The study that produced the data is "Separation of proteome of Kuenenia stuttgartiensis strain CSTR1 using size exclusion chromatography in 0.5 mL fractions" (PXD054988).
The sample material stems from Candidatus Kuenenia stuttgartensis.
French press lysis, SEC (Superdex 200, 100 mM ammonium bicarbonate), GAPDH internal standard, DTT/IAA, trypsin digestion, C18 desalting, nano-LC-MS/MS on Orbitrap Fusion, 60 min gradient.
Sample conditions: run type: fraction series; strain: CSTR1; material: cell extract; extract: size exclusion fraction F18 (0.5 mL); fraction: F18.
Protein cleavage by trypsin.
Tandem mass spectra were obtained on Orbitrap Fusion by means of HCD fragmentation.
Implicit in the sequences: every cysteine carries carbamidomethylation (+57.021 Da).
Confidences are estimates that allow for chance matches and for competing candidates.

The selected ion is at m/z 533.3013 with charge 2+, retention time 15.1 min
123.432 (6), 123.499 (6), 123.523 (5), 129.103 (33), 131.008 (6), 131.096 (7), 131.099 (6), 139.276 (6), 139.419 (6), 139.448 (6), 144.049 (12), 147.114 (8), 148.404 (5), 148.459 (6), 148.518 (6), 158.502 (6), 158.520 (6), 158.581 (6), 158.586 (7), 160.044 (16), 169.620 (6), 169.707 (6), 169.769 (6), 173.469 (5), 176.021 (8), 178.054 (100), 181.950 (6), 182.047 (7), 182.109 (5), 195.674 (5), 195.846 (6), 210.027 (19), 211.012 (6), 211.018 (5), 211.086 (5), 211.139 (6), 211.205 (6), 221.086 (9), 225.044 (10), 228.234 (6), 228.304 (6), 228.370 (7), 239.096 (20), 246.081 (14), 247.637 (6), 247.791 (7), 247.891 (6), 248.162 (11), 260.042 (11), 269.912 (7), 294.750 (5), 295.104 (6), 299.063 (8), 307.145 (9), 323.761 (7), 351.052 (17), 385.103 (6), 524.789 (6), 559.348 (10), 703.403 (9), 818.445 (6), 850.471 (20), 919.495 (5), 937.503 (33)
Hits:
- KSFGSPTITK [99%]
Calculated mass: 1064.5866 Da
Error: +1.3 ppm
Precursor neutral mass: 1064.588 Da
Order taken from the database: G4-S5, P6-I8
Peak labels: y_1-18 (129.103); y_1 (147.114); y_2 (248.162); parent-17^2+ (524.789); y_5 (559.348); y_7 (703.403); b_8 (818.445); y_8 (850.471); b_9 (919.495); y_9 (937.503)